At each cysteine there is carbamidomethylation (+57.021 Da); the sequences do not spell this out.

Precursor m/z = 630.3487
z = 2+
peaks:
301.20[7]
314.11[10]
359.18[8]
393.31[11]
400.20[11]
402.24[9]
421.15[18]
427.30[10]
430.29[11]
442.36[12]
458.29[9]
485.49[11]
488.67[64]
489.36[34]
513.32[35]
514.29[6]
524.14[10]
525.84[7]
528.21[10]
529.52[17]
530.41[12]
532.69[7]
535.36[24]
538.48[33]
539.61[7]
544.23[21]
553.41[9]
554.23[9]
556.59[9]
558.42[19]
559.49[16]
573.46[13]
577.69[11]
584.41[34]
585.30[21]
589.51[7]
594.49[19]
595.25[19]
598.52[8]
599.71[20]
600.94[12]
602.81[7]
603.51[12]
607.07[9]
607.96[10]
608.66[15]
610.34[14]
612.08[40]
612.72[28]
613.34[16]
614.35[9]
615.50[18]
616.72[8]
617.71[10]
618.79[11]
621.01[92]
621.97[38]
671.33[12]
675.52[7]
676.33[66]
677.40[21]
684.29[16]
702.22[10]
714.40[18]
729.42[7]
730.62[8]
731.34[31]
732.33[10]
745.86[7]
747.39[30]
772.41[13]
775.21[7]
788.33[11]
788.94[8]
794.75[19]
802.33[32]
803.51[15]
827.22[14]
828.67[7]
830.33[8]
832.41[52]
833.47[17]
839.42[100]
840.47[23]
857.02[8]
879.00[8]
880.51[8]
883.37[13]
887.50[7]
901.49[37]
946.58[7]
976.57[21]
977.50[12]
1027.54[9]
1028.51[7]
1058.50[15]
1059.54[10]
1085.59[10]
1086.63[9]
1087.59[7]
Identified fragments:
393.31,a4
421.15,b4
488.67,y8++
513.32,y5
514.29,y5 isotope
538.48,y9++
584.41,b5
621.01,precursor-H2O++
676.33,y6
677.40,y6 isotope
729.42,b6-H2O
747.39,b6
839.42,y7
840.47,y7 isotope
976.57,y8
977.50,y8 isotope
1028.51,b9
1058.50,y9-NH3
1059.54,y9-NH3 isotope
1085.59,b10
Likeliest peptide: ALVHYYPLAGR
P(correct): 99%
Close rivals: none
Modifications: none; Chemical formula: C60H90N16O14; Monoisotopic mass: 1258.6822 Da; Bonds covered: 7 of 10; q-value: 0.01; Neutral mass: 1258.683 Da; Residues the ladder does not order: A1-L2, P7-A9

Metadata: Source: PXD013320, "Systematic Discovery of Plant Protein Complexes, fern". Biological source: Ceratopteris richardii. Experimental condition: run type: fraction series; material: frond extract; extract: native extract, size exclusion chromatography. enzyme=trypsin. Source instrument: Orbitrap Fusion. Expect fragment mass errors of up to 0.5 m/z.